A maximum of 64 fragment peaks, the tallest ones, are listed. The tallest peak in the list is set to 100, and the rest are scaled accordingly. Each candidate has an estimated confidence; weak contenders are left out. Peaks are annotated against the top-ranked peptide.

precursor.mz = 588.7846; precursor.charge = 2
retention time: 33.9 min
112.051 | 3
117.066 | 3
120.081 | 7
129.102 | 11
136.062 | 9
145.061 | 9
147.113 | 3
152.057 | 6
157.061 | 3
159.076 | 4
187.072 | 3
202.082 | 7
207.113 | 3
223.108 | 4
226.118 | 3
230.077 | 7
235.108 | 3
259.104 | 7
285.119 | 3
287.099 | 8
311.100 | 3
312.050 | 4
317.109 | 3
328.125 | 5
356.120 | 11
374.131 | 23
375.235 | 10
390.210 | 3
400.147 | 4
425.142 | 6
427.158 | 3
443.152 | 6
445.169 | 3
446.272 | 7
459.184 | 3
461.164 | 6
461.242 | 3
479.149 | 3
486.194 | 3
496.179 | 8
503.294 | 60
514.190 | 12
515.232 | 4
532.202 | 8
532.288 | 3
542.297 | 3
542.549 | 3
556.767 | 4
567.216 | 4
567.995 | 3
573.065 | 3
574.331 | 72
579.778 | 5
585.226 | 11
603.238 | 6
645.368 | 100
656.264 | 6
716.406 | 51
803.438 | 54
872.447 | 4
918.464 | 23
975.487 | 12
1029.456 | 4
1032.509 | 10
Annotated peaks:
a2+: 117.066
b2+: 145.061
int SA: 159.076
b3+: 202.082
int GGD: 230.077
b4+: 259.104
int GGGD: 287.099
int GGDS: 317.109
b5-H2O+: 356.120
b5+: 374.131
y3+: 375.235
b6-H2O+: 443.152
y4+: 446.272
b6+: 461.164
y5+: 503.294
b7-H2O+: 514.190
b7+: 532.202
y6+: 574.331
prec-H2O++: 579.778
b8-H2O+: 585.226
b8+: 603.238
y7+: 645.368
b9-H2O+: 656.264
y8+: 716.406
y9+: 803.438
y10+: 918.464
y11+: 975.487
y12+: 1032.509
Proposed sequence: SGGGDSAAAGASRL
Reliability: high, 99%
Mods: none
Monoisotopic mass: 1175.5531 Da
Intensity explained: 79%
Bonds covered: 10 of 13
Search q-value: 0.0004
Taxon: Homo sapiens
Measured neutral mass: 1175.555 Da
Stretches of unproven order: S1-G2, S12-L14

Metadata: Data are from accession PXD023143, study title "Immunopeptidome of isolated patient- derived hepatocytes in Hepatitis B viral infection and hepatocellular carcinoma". The sample was sourced from Homo sapiens. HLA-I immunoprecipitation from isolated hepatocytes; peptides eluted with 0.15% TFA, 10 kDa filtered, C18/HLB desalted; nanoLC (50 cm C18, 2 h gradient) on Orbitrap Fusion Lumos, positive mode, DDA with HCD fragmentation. Sample details: extract: HLA-I bound peptides (immunoprecipitation). No protease was added before measurement. Tandem mass spectra were obtained on Orbitrap Fusion Lumos by means of HCD fragmentation.